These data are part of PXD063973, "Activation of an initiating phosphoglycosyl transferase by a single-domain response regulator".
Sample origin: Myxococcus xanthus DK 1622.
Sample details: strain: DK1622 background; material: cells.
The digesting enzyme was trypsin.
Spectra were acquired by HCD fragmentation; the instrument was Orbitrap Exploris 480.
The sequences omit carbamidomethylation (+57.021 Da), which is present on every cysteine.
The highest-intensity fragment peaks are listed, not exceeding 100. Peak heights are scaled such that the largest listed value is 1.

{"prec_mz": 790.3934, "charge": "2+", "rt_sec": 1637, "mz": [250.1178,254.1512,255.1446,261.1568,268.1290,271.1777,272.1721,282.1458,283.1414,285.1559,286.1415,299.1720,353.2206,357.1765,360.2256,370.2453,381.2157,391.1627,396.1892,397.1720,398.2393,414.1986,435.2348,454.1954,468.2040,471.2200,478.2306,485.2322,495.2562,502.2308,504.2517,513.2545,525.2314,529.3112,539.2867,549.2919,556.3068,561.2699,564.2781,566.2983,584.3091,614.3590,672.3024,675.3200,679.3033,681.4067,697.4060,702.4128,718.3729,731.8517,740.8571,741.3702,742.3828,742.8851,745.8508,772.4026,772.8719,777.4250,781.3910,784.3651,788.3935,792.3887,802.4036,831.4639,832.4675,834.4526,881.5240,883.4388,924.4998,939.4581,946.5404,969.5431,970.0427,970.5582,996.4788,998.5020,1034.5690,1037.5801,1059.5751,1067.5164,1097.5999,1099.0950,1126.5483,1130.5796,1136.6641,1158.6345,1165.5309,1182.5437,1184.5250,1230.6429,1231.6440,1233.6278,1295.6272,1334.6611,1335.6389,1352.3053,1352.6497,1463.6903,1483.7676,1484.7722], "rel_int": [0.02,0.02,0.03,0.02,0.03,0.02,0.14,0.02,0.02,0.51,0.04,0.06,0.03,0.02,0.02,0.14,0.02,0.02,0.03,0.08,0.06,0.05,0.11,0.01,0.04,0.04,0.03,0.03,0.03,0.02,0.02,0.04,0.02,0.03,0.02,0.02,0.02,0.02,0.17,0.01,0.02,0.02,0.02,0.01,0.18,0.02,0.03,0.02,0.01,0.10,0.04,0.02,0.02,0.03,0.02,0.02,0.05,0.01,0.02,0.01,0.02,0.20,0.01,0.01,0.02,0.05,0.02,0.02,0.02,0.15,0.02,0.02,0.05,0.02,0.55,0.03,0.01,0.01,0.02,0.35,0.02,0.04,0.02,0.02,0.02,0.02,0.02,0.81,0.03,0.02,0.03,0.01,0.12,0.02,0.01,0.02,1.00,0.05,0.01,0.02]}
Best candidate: VQGIDAGFIDEYPR (prob. 0.99)
Mods: none | Molecular formula: C71H106N18O23 | Calculated mass: 1578.7678 Da | Error: +2.8 ppm | Matched intensity: 77% | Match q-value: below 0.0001 | Protein match: Immunity MXAN-0049 protein domain-containing protein (MXAN_0046, Q1DG94) | Location: 26-39 | Precursor neutral mass: 1578.772 Da
Marked peaks: y12 = 1352.6497, y10 = 1182.5437, y8 = 996.4788, b3 = 285.1559, y9 = 1067.5164, y6 = 792.3887, y5 = 679.3033, y4 = 564.2781, y7 = 939.4581, a4 = 370.2453, y2 = 272.1721, y11 = 1295.6272, y3 = 435.2348, y13-H2O++ = 731.8517, internal-QGI = 299.1720, b4 = 398.2393, internal-QGID = 414.1986, y13-NH3 = 1463.6903, internal-GID = 286.1415, y13++ = 740.8571, b3-NH3 = 268.1290, b10-H2O = 998.5020, b5-H2O = 495.2562, y2-NH3 = 255.1446, internal-GIDA = 357.1765, b8 = 788.3935, a6 = 556.3068, p-H2O++ = 781.3910, internal-DAGF = 391.1627, b6 = 584.3091, b4-NH3 = 381.2157, b6-H2O = 566.2983
Likely interfering peptide: TKGTGVISAEDAIEYGYTGPALR, charge 3, m/z 790.40; its peaks: y6 = 614.3590, y7 = 777.4250, y8 = 834.4526, y10 = 1126.5483